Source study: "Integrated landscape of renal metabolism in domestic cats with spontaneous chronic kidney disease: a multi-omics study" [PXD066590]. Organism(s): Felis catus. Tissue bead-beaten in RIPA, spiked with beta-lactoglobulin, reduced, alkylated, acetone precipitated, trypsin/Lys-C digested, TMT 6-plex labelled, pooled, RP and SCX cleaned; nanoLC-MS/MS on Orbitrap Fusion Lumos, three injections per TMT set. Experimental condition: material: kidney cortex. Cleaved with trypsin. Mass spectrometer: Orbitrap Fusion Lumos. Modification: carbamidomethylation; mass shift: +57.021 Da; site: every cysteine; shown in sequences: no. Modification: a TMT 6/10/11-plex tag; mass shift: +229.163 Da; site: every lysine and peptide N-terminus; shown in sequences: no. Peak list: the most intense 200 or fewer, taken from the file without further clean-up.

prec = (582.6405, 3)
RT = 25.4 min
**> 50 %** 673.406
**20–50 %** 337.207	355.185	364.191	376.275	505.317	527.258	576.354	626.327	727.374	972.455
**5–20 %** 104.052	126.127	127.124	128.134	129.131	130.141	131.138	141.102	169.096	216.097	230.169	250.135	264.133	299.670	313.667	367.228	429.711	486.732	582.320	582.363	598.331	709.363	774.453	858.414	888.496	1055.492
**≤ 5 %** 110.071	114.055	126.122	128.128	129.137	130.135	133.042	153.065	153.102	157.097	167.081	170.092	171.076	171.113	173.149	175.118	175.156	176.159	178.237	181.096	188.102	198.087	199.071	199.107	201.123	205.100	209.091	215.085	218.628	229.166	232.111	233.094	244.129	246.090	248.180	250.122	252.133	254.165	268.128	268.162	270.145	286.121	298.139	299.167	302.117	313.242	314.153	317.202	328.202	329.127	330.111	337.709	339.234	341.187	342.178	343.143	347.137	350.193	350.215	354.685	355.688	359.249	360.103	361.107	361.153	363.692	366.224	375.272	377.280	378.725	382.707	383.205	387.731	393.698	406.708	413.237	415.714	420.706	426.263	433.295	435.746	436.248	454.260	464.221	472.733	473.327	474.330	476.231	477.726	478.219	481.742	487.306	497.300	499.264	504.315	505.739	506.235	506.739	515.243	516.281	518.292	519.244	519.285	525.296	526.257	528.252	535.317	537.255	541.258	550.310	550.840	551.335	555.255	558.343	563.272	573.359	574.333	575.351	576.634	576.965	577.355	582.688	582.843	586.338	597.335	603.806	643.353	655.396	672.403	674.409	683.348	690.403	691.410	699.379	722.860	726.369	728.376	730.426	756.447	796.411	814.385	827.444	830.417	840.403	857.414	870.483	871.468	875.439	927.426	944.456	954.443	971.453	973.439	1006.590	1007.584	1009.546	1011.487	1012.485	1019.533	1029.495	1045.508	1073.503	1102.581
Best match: HCVTMNTPAEK (confident, 99%)
Elemental formula: C68[13C]8H126N18[15N]2O22S2; Calculated mass: 1744.9006 Da; Bonds covered: 10 of 10; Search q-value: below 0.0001; Taxon: Felis catus
Ion assignments: y4 = 673.406 | b4-H2O^2 = 355.185 | y3 = 576.354 | y2 = 505.317 | b4 = 727.374 | y4^2 = 337.207 | b4^2 = 364.191 | b3 = 626.327 | y1 = 376.275 | b2 = 527.258 | b6 = 972.455 | cleaved tag = 230.169 | b5 = 858.414 | reporter ion = 127.124 | b1 = 367.228 | reporter ion = 129.131 | b3^2 = 313.667 | reporter ion = 130.141 | b4-H2O = 709.363 | b2^2 = 264.133 | reporter ion = 131.138 | reporter ion = 126.127 | b6^2 = 486.732 | reporter ion = 128.134 | y5 = 774.453 | a3 = 598.331 | internal PA = 169.096 | b7-H2O = 1055.492 | internal NT = 216.097 | b5^2 = 429.711 | y6 = 888.496 | internal PA-CO = 141.102 | immonium M = 104.052 | a5 = 830.417 | b7 = 1073.503 | b7-H2O^2 = 528.252 | y2-H2O = 487.306 | b5-H2O^2 = 420.706 | a2 = 499.264 | a7 = 1045.508 | b5-H2O = 840.403 | y6-H2O = 870.483 | internal TMN = 347.137 | a1 = 339.234 | internal TM-CO = 205.100 | internal MN = 246.090 | internal TM = 233.094 | a4 = 699.379 | y5^2 = 387.731 | internal NT-H2O = 198.087 | b7^2 = 537.255 | y4-H2O = 655.396 | y6-H2O^2 = 435.746 | y5-H2O^2 = 378.725 | y3-H2O = 558.343 | internal PAE = 298.139 | immonium H = 110.071 | y6-NH3 = 871.468 | b6-H2O^2 = 477.726 | parent-H2O^3 = 576.634 | y3+i = 577.355 | y4+i = 674.409 | immonium C(cam) = 133.042 | internal NT-CO = 188.102 | a6 = 944.456 | internal TMN-H2O = 329.127 | y5-H2O = 756.447 | internal TPA-H2O = 252.133 | internal TP-H2O = 181.096 | b6-NH3^2 = 478.219 | internal CVT = 361.153 | internal VT = 201.123 | b4-H2O^2+i = 355.688 | y4-H2O^2 = 328.202 | y7 = 1019.533 | reporter ion = 129.137 | b4+i = 728.376 | y1+i = 377.280 | reporter ion = 130.135 | internal CVT-H2O = 343.143 | reporter ion = 128.128 | b6-H2O = 954.443 | internal TP = 199.107 | y4^2+i = 337.709 | y1-NH3 = 359.249 | internal TPA = 270.145 | y8-H2O = 1102.581 | reporter ion = 126.122 | parent-H2O^3+i = 576.965 | internal TP-CO = 171.113 | internal TM-H2O = 215.085